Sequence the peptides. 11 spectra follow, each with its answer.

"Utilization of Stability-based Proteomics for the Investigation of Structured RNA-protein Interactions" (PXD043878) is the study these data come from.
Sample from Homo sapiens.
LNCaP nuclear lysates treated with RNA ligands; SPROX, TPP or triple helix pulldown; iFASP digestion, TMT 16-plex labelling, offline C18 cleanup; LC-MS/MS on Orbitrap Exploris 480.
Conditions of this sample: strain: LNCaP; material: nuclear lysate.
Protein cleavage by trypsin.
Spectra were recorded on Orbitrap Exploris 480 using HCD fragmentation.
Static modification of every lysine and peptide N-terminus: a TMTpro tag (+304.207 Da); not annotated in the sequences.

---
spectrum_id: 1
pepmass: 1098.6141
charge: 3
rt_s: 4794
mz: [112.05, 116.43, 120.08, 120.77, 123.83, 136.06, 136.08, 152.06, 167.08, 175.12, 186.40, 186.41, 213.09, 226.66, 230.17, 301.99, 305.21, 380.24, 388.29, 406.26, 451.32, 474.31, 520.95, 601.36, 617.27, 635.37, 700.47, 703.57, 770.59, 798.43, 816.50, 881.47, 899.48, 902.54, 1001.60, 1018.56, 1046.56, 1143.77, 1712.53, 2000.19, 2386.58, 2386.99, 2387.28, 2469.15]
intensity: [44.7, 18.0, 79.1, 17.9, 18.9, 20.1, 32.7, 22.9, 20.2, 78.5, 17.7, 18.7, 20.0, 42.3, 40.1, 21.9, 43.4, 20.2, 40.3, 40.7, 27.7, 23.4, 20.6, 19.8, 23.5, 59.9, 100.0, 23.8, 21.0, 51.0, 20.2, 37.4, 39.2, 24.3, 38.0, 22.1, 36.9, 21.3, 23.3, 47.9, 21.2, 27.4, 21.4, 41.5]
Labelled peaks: {"y1": 175.12, "y4": 474.31, "y6": 700.47, "y8": 902.54, "y9": 1001.60, "y15": 2000.19, "b1": 406.26, "b4": 635.37, "b5": 798.43, "b6": 899.48, "b7": 1046.56, "b6-H2O": 881.47, "immonium F": 120.08, "immonium Y": 136.08, "cleaved tag": 305.21}
Proposed sequence: TGTAYTFFTPNNIKQVSDLISVLR (0.90)

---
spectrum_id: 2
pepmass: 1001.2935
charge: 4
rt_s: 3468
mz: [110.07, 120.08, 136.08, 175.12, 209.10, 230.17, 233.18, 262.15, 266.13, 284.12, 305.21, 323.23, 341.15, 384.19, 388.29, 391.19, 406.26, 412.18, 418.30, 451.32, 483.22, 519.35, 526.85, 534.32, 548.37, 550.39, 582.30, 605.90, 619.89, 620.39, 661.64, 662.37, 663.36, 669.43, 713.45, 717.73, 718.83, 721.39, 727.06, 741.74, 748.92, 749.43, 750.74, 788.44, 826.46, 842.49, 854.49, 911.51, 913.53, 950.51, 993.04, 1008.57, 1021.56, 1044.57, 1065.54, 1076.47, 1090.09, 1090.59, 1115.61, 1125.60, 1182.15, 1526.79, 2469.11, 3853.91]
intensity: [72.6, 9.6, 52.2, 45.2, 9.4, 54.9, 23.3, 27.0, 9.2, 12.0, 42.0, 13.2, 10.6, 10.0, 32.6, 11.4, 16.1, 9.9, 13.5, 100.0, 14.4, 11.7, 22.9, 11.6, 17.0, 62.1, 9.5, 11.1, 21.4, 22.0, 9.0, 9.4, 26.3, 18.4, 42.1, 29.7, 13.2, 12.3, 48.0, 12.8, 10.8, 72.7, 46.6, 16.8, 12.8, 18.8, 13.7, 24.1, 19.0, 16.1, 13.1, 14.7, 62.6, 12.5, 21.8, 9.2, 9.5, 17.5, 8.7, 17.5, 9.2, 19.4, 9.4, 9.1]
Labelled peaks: {"y1": 451.32, "y2": 550.39, "y3": 713.45, "y4": 842.49, "y5": 913.53, "y6": 1044.57, "y7": 1115.61, "y12": 1526.79, "b1": 406.26, "b2": 519.35, "b3": 620.39, "b6": 950.51, "b7": 1065.54, "b8++": 749.43, "b10++": 854.49, "b11++": 911.51, "b12++": 993.04, "b13++": 1021.56, "b14++": 1090.09, "b14+++": 727.06, "b15++": 1125.60, "b15+++": 750.74, "b16++": 1182.15, "b16+++": 788.44, "internal-HA": 209.10, "internal-GHA": 266.13, "internal-PGE": 284.12, "internal-PGEG": 341.15, "internal-PGEGA": 412.18, "internal-PGEGAA": 483.22, "internal-DDK": 663.36, "immonium H": 110.07, "immonium Y": 136.08, "cleaved tag": 305.21, "b14++ M+1": 1090.59}
Proposed sequence: TLTSQDDKPLNYGHALLPGEGAAMAEYVK (0.99)

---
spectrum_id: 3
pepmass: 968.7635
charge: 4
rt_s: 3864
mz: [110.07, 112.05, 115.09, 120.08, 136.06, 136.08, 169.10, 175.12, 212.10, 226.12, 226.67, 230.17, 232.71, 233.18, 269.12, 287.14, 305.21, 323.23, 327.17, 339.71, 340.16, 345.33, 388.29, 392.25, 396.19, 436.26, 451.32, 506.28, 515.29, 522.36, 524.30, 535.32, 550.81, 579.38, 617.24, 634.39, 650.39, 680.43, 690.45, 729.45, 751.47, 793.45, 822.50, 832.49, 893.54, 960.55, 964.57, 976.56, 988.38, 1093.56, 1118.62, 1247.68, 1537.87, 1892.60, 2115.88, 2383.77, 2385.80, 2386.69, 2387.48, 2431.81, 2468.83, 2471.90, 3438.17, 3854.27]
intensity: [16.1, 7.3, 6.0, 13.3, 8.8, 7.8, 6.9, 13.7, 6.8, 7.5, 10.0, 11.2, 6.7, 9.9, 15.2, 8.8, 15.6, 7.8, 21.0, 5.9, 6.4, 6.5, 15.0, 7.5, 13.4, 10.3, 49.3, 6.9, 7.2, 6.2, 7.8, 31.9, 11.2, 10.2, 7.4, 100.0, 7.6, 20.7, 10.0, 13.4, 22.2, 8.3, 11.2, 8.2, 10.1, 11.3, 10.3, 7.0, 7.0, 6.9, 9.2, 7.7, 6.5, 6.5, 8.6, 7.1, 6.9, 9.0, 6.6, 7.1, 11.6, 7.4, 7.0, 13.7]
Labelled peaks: {"y1": 451.32, "y2": 579.38, "y3": 680.43, "y4": 751.47, "y5": 822.50, "y6": 893.54, "y7": 964.57, "b1": 436.26, "b2": 535.32, "b3": 634.39, "b5": 832.49, "b6": 960.55, "b8": 1118.62, "internal-QSA-H2O": 269.12, "internal-QSA": 287.14, "internal-PTQ": 327.17, "cleaved tag": 305.21}
Proposed sequence: MVVPTQSAQGTVIGSSPQM(+15.99)SGM(+15.99)AALAAAAAATQK (0.90)

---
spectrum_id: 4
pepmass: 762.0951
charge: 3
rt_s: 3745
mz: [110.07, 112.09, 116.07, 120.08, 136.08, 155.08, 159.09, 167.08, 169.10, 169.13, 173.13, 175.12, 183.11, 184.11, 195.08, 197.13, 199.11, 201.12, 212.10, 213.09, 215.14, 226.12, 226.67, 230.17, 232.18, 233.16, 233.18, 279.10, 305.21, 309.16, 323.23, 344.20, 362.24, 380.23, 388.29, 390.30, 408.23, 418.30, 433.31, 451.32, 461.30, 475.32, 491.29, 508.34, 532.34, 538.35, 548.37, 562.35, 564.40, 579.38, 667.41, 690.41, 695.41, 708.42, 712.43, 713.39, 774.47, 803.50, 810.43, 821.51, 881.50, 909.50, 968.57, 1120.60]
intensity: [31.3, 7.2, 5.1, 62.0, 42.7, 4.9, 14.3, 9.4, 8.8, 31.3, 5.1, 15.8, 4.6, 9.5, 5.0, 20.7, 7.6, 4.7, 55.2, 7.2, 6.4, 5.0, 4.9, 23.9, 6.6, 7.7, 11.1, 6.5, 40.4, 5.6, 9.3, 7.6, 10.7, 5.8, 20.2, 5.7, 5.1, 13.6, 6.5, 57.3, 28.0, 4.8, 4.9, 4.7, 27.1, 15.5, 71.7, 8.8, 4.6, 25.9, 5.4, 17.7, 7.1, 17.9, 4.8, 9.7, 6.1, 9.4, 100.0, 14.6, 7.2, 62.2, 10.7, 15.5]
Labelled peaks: {"y1": 451.32, "y2": 579.38, "y3": 708.42, "y4": 821.51, "y5": 968.57, "b1": 362.24, "b2": 461.30, "b3": 532.34, "b4": 695.41, "b5": 810.43, "b6": 909.50, "b8": 1120.60, "y2-NH3": 562.35, "y3-H2O": 690.41, "y4-H2O": 803.50, "a2": 433.31, "a4": 667.41, "a6": 881.50, "internal-VP-CO": 169.13, "internal-PN-CO": 184.11, "internal-VP": 197.13, "internal-PN": 212.10, "internal-YD": 279.10, "internal-PNP": 309.16, "internal-PVF": 344.20, "internal-VPNP": 408.23, "immonium F": 120.08, "immonium Y": 136.08, "cleaved tag": 305.21}
Proposed sequence: GVAYDVPNPVFLEQK (0.99)

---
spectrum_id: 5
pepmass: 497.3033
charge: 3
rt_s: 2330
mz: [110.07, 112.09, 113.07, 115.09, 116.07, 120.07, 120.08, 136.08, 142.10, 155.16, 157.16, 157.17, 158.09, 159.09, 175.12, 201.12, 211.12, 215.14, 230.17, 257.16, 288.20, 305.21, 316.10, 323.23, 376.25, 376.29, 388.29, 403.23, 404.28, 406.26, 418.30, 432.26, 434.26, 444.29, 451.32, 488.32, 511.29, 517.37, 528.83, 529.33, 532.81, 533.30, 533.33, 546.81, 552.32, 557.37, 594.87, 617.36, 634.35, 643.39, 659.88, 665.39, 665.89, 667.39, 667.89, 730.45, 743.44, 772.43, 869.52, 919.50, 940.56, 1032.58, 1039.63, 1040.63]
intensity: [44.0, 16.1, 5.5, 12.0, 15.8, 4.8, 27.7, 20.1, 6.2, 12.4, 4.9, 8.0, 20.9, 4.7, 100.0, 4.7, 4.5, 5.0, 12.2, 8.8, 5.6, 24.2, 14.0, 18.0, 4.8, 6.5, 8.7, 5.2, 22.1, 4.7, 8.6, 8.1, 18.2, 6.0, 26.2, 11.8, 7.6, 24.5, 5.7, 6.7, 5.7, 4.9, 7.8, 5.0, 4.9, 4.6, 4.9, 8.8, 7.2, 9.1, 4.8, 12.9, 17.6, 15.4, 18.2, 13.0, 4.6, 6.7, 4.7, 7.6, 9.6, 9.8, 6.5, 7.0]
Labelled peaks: {"y1": 175.12, "y4": 488.32, "y5": 617.36, "y6": 730.45, "y9++": 528.83, "b1": 434.26, "b2": 533.33, "b7++": 552.32, "y1-NH3": 158.09, "y2-NH3": 257.16, "y7-NH3": 869.52, "y8-NH3": 940.56, "y9-NH3": 1039.63, "b4-NH3": 743.44, "a1": 406.26, "immonium R-NH3": 112.09, "cleaved tag": 305.21, "y9++ M+1": 529.33, "y9-NH3 M+1": 1040.63}
Proposed sequence: EVARLETLVR (0.99)

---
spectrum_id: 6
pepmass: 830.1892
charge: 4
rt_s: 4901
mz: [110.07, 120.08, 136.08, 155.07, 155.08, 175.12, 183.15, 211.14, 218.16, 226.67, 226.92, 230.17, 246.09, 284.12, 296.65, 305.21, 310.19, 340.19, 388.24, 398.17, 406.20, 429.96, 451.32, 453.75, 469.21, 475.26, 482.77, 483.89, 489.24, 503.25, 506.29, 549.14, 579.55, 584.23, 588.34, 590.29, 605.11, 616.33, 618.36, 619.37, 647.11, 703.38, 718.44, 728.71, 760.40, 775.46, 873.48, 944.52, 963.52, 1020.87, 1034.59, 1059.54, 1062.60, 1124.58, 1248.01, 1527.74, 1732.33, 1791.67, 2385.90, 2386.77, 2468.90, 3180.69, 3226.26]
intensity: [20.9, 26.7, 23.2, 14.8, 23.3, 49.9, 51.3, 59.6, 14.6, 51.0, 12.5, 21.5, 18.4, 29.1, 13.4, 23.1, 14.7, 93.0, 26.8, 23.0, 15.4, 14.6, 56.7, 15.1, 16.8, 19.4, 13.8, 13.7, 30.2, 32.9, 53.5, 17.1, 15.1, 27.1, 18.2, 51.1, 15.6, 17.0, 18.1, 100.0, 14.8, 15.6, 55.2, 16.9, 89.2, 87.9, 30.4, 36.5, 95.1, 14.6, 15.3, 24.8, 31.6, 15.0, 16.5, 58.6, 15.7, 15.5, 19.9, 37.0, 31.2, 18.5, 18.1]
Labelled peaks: {"y1": 175.12, "y4": 489.24, "y5": 590.29, "y6": 703.38, "y7": 760.40, "y8": 873.48, "y9": 944.52, "y10": 1059.54, "y15": 1527.74, "b2": 506.29, "b3": 619.37, "b4": 718.44, "b5": 775.46, "b7": 963.52, "b8": 1062.60, "internal-PG": 155.08, "internal-IP-CO": 183.15, "internal-IP": 211.14, "internal-GMG": 246.09, "internal-PGE": 284.12, "internal-PLE": 340.19, "internal-PGEN": 398.17, "internal-LEY": 406.20, "internal-PGENA": 469.21, "internal-PLEY": 503.25, "internal-PGENAD": 584.23, "internal-PLEYL": 616.33, "immonium Y": 136.08, "cleaved tag": 305.21}
Proposed sequence: SNLVGMGVIPLEYLPGENADALGLTGQER (0.99)

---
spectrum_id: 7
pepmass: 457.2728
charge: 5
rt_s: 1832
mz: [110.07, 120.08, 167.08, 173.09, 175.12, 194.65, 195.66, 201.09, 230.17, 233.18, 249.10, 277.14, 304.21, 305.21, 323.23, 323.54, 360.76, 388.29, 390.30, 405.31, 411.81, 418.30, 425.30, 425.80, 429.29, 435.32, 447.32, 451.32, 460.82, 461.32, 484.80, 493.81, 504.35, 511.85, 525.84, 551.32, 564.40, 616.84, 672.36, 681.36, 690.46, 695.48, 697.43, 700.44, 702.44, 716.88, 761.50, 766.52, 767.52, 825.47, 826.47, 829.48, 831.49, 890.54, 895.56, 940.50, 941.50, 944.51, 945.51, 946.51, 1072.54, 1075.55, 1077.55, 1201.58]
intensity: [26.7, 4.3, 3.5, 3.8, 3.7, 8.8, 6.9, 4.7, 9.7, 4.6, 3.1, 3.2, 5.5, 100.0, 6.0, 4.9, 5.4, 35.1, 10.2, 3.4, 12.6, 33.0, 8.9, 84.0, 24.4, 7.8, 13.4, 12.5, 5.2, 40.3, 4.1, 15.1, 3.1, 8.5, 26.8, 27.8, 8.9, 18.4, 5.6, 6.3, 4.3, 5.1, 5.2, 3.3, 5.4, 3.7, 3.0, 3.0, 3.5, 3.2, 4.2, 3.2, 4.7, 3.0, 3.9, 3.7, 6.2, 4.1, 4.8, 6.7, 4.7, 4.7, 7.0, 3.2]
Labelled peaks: {"y1": 451.32, "y2": 564.40, "y3++": 360.76, "y4++": 429.29, "y5++": 493.81, "y6++": 551.32, "y7++": 616.84, "y8++": 681.36, "y9++": 716.88, "b1": 418.30, "b2++": 425.80, "b3++": 461.32, "b4++": 525.84, "y5-H2O++": 484.80, "y8-H2O++": 672.36, "a1": 390.30, "internal-AE-CO": 173.09, "internal-AE": 201.09, "internal-KA": 504.35, "immonium H": 110.07, "cleaved tag": 305.21}
Proposed sequence: LKAEMDEHRLK (0.99)

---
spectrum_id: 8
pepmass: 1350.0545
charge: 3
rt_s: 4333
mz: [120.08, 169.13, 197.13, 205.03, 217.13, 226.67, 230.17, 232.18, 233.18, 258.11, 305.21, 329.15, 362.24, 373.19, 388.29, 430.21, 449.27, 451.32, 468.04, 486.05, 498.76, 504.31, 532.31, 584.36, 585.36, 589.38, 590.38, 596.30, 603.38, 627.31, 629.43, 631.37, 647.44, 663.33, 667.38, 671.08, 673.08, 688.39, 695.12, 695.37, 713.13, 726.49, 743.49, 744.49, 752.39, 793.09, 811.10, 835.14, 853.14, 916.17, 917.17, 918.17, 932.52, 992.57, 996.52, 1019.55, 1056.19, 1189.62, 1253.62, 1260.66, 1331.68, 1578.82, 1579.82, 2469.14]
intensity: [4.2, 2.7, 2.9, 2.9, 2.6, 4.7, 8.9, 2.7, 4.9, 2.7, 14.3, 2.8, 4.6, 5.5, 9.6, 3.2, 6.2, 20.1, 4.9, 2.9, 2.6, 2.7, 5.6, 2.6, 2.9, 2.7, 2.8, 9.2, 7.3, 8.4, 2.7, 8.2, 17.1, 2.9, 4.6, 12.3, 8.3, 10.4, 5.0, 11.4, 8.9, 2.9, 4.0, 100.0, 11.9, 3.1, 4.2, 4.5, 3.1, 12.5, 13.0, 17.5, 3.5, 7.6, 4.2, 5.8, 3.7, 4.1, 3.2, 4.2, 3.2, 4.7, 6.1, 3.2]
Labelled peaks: {"y1": 451.32, "y3": 647.44, "y4": 744.49, "b1": 362.24, "b2": 449.27, "b3": 596.30, "b4": 695.37, "b5": 752.39, "b7": 996.52, "b9": 1253.62, "y3-H2O": 629.43, "y4-H2O": 726.49, "b3-CH4SO": 532.31, "b4-CH4SO": 631.37, "b5-CH4SO": 688.39, "b7-CH4SO": 932.52, "b9-CH4SO": 1189.62, "b10-CH4SO": 1260.66, "a4": 667.38, "internal-QEA": 329.15, "internal-PFQ": 373.19, "internal-GPFQ": 430.21, "immonium F": 120.08, "cleaved tag": 305.21}
Proposed sequence: GSM(+15.99)VGPFQEAAFALPVSGMDKPVFTDPPVK (0.90)

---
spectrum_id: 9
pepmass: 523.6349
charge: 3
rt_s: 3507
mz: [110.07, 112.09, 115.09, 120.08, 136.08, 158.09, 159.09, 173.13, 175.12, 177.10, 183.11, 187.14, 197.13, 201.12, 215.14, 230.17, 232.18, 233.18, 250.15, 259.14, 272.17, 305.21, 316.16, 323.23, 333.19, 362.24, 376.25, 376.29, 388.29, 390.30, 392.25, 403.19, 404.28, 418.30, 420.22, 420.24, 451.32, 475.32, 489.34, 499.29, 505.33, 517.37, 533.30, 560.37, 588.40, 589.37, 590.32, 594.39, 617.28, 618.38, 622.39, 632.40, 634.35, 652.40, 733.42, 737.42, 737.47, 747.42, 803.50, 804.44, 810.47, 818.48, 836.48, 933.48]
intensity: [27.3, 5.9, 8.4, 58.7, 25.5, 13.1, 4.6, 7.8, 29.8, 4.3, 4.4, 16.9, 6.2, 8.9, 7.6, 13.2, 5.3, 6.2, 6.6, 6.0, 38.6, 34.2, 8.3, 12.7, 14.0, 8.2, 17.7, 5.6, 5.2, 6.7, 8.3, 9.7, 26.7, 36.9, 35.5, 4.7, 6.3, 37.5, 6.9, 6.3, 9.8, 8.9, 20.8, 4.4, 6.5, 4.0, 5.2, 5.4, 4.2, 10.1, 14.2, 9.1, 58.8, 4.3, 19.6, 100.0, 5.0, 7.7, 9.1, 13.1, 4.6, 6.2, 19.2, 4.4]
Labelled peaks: {"y1": 175.12, "y3": 333.19, "y4": 420.22, "y5": 533.30, "y6": 634.35, "y7": 733.42, "b1": 418.30, "b2": 475.32, "b3": 622.39, "b4": 737.42, "b5": 836.48, "y1-NH3": 158.09, "y2-NH3": 259.14, "y3-NH3": 316.16, "y4-NH3": 403.19, "b5-H2O": 818.48, "a1": 390.30, "a3": 594.39, "internal-VT-CO": 173.13, "internal-VT-H2O": 183.11, "internal-TL-CO": 187.14, "internal-TL-H2O": 197.13, "internal-VT": 201.12, "internal-TL": 215.14, "immonium R-NH3": 112.09, "immonium F": 120.08, "cleaved tag": 305.21}
Proposed sequence: IGFDVVTLSGTR (0.99)

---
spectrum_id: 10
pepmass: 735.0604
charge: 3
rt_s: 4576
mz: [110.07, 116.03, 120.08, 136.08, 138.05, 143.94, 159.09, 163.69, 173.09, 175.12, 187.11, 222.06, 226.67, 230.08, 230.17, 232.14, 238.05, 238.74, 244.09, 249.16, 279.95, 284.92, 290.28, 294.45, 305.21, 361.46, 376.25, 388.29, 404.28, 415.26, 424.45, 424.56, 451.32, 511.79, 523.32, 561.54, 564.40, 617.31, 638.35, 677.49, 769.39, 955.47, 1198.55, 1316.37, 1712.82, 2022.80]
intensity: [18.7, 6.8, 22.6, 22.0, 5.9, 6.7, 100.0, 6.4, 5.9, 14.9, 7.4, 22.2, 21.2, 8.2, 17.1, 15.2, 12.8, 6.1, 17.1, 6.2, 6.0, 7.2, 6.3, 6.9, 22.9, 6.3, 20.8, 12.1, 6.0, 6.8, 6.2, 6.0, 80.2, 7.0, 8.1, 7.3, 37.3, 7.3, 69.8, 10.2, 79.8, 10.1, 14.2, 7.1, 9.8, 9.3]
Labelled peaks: {"y1": 451.32, "y2": 564.40, "y3": 677.49, "b1": 376.25, "b2": 523.32, "b3": 638.35, "b4": 769.39, "b5": 955.47, "b8": 1198.55, "internal-ND": 230.08, "internal-AGD": 244.09, "immonium F": 120.08, "immonium W": 159.09, "cleaved tag": 305.21}
Proposed sequence: AFDMWAGDVNDLLK (0.99)

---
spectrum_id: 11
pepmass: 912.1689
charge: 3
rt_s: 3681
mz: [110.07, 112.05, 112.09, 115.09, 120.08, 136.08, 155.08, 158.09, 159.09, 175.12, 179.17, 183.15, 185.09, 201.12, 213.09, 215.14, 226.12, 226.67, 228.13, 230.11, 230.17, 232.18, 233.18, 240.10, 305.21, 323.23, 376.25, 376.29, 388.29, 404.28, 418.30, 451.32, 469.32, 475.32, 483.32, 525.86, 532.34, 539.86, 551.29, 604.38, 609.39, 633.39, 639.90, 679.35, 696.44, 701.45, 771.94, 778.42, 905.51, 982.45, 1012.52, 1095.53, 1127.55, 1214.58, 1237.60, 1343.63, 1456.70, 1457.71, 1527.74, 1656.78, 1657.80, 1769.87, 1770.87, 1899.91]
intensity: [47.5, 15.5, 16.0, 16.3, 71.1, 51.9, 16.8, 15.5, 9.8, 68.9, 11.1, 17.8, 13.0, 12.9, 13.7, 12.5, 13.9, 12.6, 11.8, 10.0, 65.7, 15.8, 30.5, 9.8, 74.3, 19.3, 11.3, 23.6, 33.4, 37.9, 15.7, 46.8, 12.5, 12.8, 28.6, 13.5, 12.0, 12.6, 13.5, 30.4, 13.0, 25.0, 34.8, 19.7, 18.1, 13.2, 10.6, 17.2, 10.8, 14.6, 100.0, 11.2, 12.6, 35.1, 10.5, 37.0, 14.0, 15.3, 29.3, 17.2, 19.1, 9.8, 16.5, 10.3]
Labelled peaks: {"y1": 175.12, "y4": 551.29, "y5": 679.35, "y6": 778.42, "y8": 1012.52, "y9": 1127.55, "y10": 1214.58, "y11": 1343.63, "y12": 1456.70, "y13": 1527.74, "y14": 1656.78, "y15": 1769.87, "b1": 404.28, "b3++": 483.32, "b4++": 539.86, "b5++": 604.38, "b6++": 639.90, "b7++": 696.44, "b11++": 905.51, "y1-NH3": 158.09, "a1": 376.29, "internal-VQ": 228.13, "internal-QT": 230.11, "immonium R-NH3": 112.09, "immonium F": 120.08, "cleaved tag": 305.21, "y12 M+1": 1457.71, "y14 M+1": 1657.80, "y15 M+1": 1770.87}
Proposed sequence: VKEIEAIESDSFVQQTFR (0.99)